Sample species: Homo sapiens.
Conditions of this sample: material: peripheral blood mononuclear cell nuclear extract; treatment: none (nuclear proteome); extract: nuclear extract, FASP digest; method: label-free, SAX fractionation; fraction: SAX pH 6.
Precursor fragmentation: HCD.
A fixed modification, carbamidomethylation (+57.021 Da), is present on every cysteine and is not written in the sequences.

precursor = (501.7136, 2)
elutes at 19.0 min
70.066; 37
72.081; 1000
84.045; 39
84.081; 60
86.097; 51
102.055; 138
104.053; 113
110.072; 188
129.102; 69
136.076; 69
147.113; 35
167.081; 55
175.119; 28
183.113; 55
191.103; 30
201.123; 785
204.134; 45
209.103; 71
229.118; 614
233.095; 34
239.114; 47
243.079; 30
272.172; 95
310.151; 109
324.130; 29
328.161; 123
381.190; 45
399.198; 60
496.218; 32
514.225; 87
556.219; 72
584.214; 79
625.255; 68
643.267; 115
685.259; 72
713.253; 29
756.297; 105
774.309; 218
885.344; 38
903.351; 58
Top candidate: VEMEDAHTA (near certain)
Modified residues: none | Monoisotopic mass: 1001.4124 Da | Precursor error: +0.2 ppm | Explained intensity: 82% | Bond coverage: 7 of 8
Assignments: imm(V) 72.08 | imm(E-H2O) 84.05 | imm(E) 102.06 | imm(M) 104.05 | imm(H) 110.07 | y2 191.10 | a2 201.12 | internal AH 209.10 | b2 229.12 | internal HT 239.11 | y3-H2O 310.15 | internal DAH 324.13 | y3 328.16 | y4-H2O 381.19 | y4 399.20 | y5-H2O 496.22 | y5 514.23 | y6-H2O 625.26 | y6 643.27 | y7-H2O 756.30 | y7 774.31 | y8-H2O 885.34 | y8 903.35